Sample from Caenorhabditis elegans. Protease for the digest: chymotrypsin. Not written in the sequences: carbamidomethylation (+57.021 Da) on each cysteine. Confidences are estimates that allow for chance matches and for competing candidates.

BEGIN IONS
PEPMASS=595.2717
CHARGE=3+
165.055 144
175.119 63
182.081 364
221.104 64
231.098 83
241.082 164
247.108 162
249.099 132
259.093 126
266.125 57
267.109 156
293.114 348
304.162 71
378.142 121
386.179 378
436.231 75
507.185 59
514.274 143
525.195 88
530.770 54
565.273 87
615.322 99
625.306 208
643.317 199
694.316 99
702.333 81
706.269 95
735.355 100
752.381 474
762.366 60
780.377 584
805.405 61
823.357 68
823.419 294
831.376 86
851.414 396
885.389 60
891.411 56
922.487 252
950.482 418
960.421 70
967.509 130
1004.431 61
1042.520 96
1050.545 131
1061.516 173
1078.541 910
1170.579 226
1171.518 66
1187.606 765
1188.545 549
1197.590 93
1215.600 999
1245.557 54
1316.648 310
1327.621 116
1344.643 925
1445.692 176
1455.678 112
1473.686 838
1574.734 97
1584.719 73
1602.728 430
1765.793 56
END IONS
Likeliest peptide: RNDKEHAVQHEEEY, 99%
Molecular formula: C74H110N24O28; Monoisotopic mass: 1782.7921 Da; Error: +0.6 ppm; Intensity explained: 81%; Species: Caenorhabditis elegans; Precursor neutral mass: 1782.793 Da; Residues whose order the peaks leave open: R1-D3
What each peak is: [(182.081, "y1"), (231.098, "EE-CO internal"), (241.082, "EE-H2O internal"), (249.099, "EH-H2O internal"), (259.093, "EE internal"), (266.125, "QH internal"), (267.109, "EH internal"), (293.114, "y2-H2O"), (386.179, "b3"), (436.231, "HAVQ internal"), (514.274, "b4"), (525.195, "HEEE internal"), (530.770, "b9-H2O^2"), (615.322, "a5"), (625.306, "b5-H2O"), (643.317, "b5"), (706.269, "y5"), (752.381, "a6"), (762.366, "b6-H2O"), (780.377, "b6"), (823.419, "a7"), (851.414, "b7"), (922.487, "a8"), (950.482, "b8"), (1004.431, "y8"), (1050.545, "a9"), (1061.516, "b9-NH3"), (1078.541, "b9"), (1187.606, "a10"), (1197.590, "b10-H2O"), (1215.600, "b10"), (1316.648, "a11"), (1327.621, "b11-NH3"), (1344.643, "b11"), (1445.692, "a12"), (1455.678, "b12-H2O"), (1473.686, "b12"), (1574.734, "a13"), (1584.719, "b13-H2O"), (1602.728, "b13")]